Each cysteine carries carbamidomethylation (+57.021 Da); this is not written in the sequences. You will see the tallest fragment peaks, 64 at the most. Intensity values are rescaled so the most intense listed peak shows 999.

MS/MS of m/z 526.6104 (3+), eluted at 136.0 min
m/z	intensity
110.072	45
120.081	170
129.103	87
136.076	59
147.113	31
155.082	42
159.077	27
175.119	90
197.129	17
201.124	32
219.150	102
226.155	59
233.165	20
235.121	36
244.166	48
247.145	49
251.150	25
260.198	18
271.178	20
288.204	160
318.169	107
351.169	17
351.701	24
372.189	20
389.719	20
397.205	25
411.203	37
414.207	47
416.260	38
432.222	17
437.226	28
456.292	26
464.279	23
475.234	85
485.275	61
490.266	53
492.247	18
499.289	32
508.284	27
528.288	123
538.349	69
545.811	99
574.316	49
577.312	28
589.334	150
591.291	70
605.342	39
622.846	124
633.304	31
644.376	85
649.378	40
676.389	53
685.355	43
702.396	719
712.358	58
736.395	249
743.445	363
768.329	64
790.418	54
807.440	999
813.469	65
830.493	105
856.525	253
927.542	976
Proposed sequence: DAFPGYPKPLW(+31.99)VR
Confidence in the match: 0.85
Other contenders: none of these 0.15
Modifications: dioxidation on W11; Error: +3.5 ppm; Share of listed intensity explained: 41%; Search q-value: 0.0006
Fragment assignments: 175.119 = y1 +R, 605.342 = y4 +LW(+31.99)V, 702.396 = y5 +P, 351.701 = y5(2+), 830.493 = y6 +K, 927.542 = y7 +P, 464.279 = y7(2+), 545.811 = y8(2+) +Y, 574.316 = y9(2+) +G, 622.846 = y10(2+) +P, 475.234 = y3-NH3, 813.469 = y6-NH3, 159.077 = a2, 155.082 = int(PG), 226.155 = int(PK), 120.081 = immonium F, 136.076 = immonium Y

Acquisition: Organisms in this study: Homo sapiens and Toxoplasma gondii RH. The study tests whether the transcription factors AP2XII-1 and AP2XI-2 repress merozoite genes in Toxoplasma tachyzoites. Human fibroblasts were infected with an RH strain in which both factors carry auxin-inducible degrons. The cells were treated with indole-3-acetic acid for 24, 32 or 48 h or mock-treated, and whole-proteome changes were measured in three biological replicates per condition. Conditions of this sample: strain: RH AP2XII-1 mAID / AP2XI-2 mAID; material: infected human foreskin fibroblast cells; genotype: AP2XII-1 and AP2XI-2 conditional double knockdown (auxin-inducible degron); treatment: indole-3-acetic acid (AP2 depletion); time: 48 h; medium: DMEM with 10% fetal bovine serum. Proteins were cut into peptides with trypsin. The measurements were made on Q Exactive HF.